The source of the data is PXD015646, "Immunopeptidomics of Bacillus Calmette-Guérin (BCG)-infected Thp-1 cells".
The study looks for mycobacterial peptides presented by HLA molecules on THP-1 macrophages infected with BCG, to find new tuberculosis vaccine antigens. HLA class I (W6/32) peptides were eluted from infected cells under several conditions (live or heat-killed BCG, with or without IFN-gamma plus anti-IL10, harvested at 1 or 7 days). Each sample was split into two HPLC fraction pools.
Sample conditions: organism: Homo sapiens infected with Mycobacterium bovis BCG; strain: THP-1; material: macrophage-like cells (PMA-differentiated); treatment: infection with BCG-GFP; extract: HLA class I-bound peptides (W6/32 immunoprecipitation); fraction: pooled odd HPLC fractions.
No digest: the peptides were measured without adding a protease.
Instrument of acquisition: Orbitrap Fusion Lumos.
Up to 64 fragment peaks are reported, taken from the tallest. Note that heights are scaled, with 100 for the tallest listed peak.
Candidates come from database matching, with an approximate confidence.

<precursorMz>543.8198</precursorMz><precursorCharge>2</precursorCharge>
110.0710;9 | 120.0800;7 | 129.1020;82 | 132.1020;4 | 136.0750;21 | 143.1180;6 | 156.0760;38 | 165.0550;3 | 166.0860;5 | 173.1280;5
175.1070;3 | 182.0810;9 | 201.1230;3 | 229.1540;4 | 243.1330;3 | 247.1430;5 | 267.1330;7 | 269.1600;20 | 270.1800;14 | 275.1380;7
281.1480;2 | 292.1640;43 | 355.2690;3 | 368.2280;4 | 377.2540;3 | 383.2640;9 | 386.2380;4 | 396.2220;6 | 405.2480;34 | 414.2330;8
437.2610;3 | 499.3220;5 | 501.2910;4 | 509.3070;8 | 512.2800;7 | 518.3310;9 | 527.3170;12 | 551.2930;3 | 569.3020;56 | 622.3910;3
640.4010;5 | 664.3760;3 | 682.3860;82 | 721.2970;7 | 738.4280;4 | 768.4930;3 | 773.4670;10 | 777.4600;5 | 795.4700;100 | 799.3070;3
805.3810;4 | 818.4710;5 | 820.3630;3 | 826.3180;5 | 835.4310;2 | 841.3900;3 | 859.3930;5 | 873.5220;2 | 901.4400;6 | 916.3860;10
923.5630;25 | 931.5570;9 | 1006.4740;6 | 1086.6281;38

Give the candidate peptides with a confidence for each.
YKILGGSVLH
Estimated probability: 99%

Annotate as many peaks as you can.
[(110.0710, "imm H"), (136.0750, "imm Y"), (156.0760, "y1"), (269.1600, "y2"), (275.1380, "b2-NH3"), (292.1640, "b2"), (355.2690, "int KIL"), (368.2280, "y3"), (377.2540, "a3"), (405.2480, "b3"), (512.2800, "y5"), (518.3310, "b4"), (551.2930, "y6-H2O"), (569.3020, "y6"), (664.3760, "y7-H2O"), (682.3860, "y7"), (777.4600, "y8-H2O"), (795.4700, "y8"), (818.4710, "b8"), (923.5630, "y9"), (931.5570, "b9"), (1086.6281, "parent")]

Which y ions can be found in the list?
y1, y2, y3, y5, y6, y7, y8 and y9.